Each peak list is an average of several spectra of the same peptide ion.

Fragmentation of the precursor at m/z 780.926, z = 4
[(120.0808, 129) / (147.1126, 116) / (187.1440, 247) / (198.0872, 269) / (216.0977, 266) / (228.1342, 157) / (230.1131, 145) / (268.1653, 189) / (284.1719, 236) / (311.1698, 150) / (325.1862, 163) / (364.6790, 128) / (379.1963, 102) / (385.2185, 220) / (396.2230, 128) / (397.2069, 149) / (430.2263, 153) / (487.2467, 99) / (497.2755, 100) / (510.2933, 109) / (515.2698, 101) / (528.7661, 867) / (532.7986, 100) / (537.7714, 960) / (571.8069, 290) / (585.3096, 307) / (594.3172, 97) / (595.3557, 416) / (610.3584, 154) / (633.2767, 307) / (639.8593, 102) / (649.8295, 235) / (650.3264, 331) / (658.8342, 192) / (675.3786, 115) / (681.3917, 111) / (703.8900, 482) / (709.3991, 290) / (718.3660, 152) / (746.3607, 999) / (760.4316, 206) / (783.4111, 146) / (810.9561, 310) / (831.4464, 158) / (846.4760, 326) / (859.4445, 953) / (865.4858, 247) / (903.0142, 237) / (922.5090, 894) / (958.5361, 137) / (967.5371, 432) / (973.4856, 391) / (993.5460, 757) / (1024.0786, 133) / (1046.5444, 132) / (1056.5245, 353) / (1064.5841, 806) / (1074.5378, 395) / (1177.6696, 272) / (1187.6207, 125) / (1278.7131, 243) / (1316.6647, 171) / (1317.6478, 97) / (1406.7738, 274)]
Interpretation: RQC(cam)STLLNTIELATLGATLAAGGVNPLTHK (99%)
PTMs: carbamidomethylation on C3
Formula: C134H230N40O43S
Share of listed intensity explained: 90%
Cleavages seen: 23 of 29
Taxon: Escherichia coli
Fragment ions:
y1: 147.11
y2: 284.17
y3: 385.22
y5: 595.36
y6: 709.40
y8: 865.49
y9: 922.51
y10: 993.55
y10++: 497.28
y11: 1064.58
y11++: 532.80
y12: 1177.67
y13: 1278.71
y13++: 639.86
y14++: 675.38
y15: 1406.77
y15++: 703.89
y16++: 760.43
y17++: 810.96
y18++: 846.48
y19++: 903.01
y20++: 967.54
y21++: 1024.08
b5: 633.28
b6: 746.36
b7: 859.44
b7++: 430.23
b8: 973.49
b8++: 487.25
b9: 1074.54
b9++: 537.77
b10: 1187.62
b10++: 594.32
b11: 1316.66
b11++: 658.83
y7-NH3++: 396.22
y20-H2O++: 958.54
b6-H2O++: 364.68
b9-H2O: 1056.52
b9-H2O++: 528.77
b10-H2O++: 585.31
b11-H2O++: 649.83
b11-NH3++: 650.33
a6: 718.37
a7: 831.45
a9: 1046.54
int NT-H2O: 198.09
int NT: 216.10
int LN: 228.13
int GAT: 230.11
int VNP: 311.17
int NPL: 325.19
b11 13C: 1317.65

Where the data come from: Species: Escherichia coli. Fragmentation mode: HCD.